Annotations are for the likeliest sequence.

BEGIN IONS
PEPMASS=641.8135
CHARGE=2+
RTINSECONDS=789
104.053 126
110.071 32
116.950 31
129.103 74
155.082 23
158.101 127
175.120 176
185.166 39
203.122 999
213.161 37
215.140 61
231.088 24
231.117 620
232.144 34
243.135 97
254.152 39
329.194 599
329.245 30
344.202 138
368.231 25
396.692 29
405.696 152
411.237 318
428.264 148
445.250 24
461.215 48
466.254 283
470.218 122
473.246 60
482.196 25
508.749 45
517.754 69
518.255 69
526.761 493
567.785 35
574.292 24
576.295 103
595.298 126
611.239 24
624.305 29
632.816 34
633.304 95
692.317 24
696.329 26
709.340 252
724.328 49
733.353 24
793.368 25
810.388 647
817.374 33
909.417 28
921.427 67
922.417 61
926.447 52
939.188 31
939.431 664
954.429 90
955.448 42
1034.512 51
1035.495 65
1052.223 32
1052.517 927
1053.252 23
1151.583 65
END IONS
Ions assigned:
  175.12 y1
  232.14 y2
  329.19 y3
  466.25 y4
  595.30 y5
  709.34 y6
  810.39 y7
  405.70 y7(2+)
  939.43 y8
  470.22 y8(2+)
  1052.52 y9
  526.76 y9(2+)
  1151.58 y10
  576.30 y10(2+)
  231.12 b2
  344.20 b3
  473.25 b4
  574.29 b5
  817.37 b7
  692.32 y6-NH3
  793.37 y7-NH3
  396.69 y7-H2O(2+)
  921.43 y8-H2O
  461.22 y8-H2O(2+)
  1034.51 y9-H2O
  1035.50 y9-NH3
  517.75 y9-H2O(2+)
  567.79 y10-NH3(2+)
  203.12 a2
  445.25 a4
  632.82 precursor-H2O(2+)
  633.30 precursor-NH3(2+)
  155.08 int(PG)
  185.17 int(VL-CO)
  213.16 int(VL)
  215.14 int(LE-CO)
  243.14 int(LE)
  104.05 immonium M
  110.07 immonium H
  518.26 y9-H2O(2+) isotope
Candidates, best first:
#1 MVLETNEHPGR [90%]
Mods: none | Monoisotopic mass: 1281.6136 Da | Share of listed intensity explained: 84% | Backbone bonds with an ion: 10 of 10 | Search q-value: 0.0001 | Neutral mass: 1281.612 Da

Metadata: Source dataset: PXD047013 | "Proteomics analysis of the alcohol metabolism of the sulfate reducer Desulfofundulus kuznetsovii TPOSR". The analysed material came from Desulfofundulus sp. TPOSR. The study asks which enzymes a newly isolated thermophilic sulfate reducer uses to oxidise methanol, since its methyl transferase operon is incomplete. Cells were grown with sulfate and methanol, ethanol or lactate as electron donor, in medium with or without cobalt and vitamin B12, and whole-cell proteomes were compared by label-free quantification. The sample: strain: TPOSR (DSM 110707); genome: GCF_011393055.1; material: cells; treatment: lactate (20 mM) as electron donor; time: mid-exponential phase. Enzymatic digestion was performed using trypsin. The spectra come from Orbitrap Exploris 480, and fragmentation was by HCD.